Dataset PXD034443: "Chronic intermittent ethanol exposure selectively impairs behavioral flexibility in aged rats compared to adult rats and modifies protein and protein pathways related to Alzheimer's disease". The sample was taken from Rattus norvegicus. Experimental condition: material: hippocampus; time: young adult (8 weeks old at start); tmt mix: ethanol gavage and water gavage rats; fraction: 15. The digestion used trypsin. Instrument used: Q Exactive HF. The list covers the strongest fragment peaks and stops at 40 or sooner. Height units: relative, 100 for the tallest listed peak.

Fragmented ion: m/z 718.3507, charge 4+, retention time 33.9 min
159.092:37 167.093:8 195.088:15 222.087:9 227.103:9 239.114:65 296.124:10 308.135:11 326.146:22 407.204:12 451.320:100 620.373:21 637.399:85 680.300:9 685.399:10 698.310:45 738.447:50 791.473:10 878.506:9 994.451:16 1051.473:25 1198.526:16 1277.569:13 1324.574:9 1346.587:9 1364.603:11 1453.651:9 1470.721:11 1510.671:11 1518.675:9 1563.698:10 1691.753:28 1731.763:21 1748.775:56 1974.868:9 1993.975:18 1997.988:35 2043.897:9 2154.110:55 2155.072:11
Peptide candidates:
#1 THSVSADPSC[Carbamidomethyl]RPGPGGQGPESATWK[TMTpro], probability 90%
Share of listed intensity explained: 71%
Bond coverage: 11 of 24
Stretches of unproven order: T1-H2, V4-D7, P8-R11, P12-G16, P19-E20, S21-A22
Fragment ions:
159.092 37 W immonium
167.093 8 none
195.088 15 none
222.087 9 none
227.103 9 int PE
239.114 65 b2+
296.124 10 none
308.135 11 b3-H2O+
326.146 22 b3+
407.204 12 b4-H2O+
451.320 100 y1+
620.373 21 y2-NH3+
637.399 85 y2+
680.300 9 b7-H2O+
685.399 10 none
698.310 45 b7+
738.447 50 y3+
791.473 10 y4-H2O+
878.506 9 y5-H2O+
994.451 16 none
1051.473 25 none
1198.526 16 b11+
1277.569 13 b12-H2O+
1324.574 9 none
1346.587 9 none
1364.603 11 none
1453.651 9 none
1470.721 11 none
1510.671 11 none
1518.675 9 none
1563.698 10 b16+
1691.753 28 b17+
1731.763 21 b18-NH3+
1748.775 56 b18+
1974.868 9 b20+
1993.975 18 none
1997.988 35 none
2043.897 9 b21-H2O+
2154.110 55 none
2155.072 11 y18-H2O+